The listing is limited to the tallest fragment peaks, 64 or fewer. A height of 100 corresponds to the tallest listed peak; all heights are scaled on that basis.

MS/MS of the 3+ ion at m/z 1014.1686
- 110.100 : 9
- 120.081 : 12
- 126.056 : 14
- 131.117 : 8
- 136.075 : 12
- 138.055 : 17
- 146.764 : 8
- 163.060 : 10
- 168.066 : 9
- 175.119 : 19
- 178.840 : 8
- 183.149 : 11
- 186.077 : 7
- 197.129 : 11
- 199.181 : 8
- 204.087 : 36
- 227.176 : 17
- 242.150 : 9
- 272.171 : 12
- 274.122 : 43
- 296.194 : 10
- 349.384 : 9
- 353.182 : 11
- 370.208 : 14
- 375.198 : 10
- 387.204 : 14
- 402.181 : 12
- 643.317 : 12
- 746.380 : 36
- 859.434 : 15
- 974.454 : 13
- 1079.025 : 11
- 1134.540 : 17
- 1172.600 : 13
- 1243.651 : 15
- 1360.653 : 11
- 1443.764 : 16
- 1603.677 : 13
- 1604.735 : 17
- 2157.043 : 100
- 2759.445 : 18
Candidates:
1. LC[Carbamidomethyl]LQQLQPITEINEC[Carbamidomethyl]ALRPDIC[Carbamidomethyl]GNGK - about even
Explained peaks:
375.198,y4
1360.653,y12
2157.043,y19
1079.025,y19 2+
274.122,b2
387.204,b3
643.317,b5
1134.540,y20-NH3 2+
370.208,internal LQQ
402.181,internal C[Carbamidomethyl]LQ

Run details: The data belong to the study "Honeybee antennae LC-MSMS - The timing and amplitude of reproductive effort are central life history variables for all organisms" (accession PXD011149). Biological source: Apis mellifera. Protease: trypsin. The data come from Q Exactive.